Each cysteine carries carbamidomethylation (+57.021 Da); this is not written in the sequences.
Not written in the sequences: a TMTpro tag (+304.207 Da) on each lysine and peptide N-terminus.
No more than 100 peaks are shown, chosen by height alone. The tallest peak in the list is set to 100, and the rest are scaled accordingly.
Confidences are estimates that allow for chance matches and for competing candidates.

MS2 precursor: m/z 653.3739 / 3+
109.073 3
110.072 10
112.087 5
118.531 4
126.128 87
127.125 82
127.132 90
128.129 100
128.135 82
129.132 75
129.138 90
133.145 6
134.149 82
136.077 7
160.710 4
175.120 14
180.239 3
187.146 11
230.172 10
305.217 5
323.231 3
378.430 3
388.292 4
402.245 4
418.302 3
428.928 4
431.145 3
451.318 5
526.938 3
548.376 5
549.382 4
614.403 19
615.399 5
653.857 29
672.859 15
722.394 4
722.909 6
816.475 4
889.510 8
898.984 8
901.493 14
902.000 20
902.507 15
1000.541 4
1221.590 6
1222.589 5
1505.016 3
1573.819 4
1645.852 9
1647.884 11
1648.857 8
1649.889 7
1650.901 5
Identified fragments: imm(R-NH3) 112.087 | reporter ion 126.128 | reporter ion 127.125 | reporter ion 127.132 | reporter ion 128.129 | reporter ion 128.135 | reporter ion 129.132 | reporter ion 129.138 | reporter ion 133.145 | reporter ion 134.149 | y1 175.120 | tag ion 305.217 | y4 402.245 | y6 614.403 | b7²⁺ 672.859 | b8²⁺ 722.394 | y12 1221.590 | y12+i 1222.589
Potential peptides:
* KTCGSSDVLAGVR (probable)
Mods: only the fixed ones
Elemental formula: C70[13C]14H146N20[15N]4O26S
Intensity explained: 76%
Bonds covered: 5 of 12
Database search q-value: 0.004
From protein: Diacylglycerol kinase theta (Dgkq, Q6P5E8)
Protein's organism: Mus musculus
Observed mass: 1957.100 Da
Order not fixed by the main ion series: T2-D7, A10-V12

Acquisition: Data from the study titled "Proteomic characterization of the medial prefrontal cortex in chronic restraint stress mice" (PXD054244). Organism(s): Mus musculus. Sample details: material: medial prefrontal cortex. Digestion protease: trypsin. Instrument = Orbitrap Fusion Lumos.